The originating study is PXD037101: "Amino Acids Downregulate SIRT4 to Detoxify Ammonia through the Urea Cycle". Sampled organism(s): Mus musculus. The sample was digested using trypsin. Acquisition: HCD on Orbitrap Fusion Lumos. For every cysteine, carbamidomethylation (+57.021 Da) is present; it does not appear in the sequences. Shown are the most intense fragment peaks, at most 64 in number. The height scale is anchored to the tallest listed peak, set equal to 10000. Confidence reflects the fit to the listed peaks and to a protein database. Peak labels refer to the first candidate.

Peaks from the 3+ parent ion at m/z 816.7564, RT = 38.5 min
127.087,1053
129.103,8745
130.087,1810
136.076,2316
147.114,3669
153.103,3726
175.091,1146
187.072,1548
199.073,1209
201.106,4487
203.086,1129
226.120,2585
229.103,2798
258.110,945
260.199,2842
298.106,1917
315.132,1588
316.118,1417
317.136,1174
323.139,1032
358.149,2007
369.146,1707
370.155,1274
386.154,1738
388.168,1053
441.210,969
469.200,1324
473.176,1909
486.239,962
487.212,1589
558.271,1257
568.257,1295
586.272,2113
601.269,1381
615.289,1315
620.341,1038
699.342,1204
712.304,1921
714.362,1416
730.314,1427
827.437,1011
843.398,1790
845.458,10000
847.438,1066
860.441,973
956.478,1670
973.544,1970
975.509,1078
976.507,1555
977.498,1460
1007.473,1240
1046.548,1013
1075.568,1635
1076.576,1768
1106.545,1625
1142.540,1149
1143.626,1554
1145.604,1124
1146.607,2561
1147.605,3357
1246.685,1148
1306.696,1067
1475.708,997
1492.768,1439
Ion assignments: 147.114: y1 +K, 260.199: y2 +I, 620.341: y5 +CTV, 845.458: y7 +PQ, 973.544: y8 +K, 1306.696: y11 +YGL, 1492.768: y13 +GE, 229.103: b2 +PM, 358.149: b3 +E, 473.176: b4 +D, 601.269: b5 +K, 730.314: b6 +E, 843.398: b7 +L, 956.478: b8 +L, 1142.540: b10 +GE, 1475.708: b13 +YGL, 129.103: y1-H2O, 130.087: y1-NH3, 827.437: y7-H2O, 712.304: b6-H2O, 201.106: a2, 187.072: internal GE, 226.120: internal PQ, 386.154: internal PQC, 136.076: Imm-Y
Rank 1: PMEDKELLGEYGLKPQCTVIK (confident)
Modified residues: only the fixed ones; Molecular formula: C108H178N26O34S2; Monoisotopic mass: 2447.2440 Da; Precursor error: +1.4 ppm; Bond coverage: 13 of 20; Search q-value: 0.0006; Species: Mus musculus; Measured neutral mass: 2447.247 Da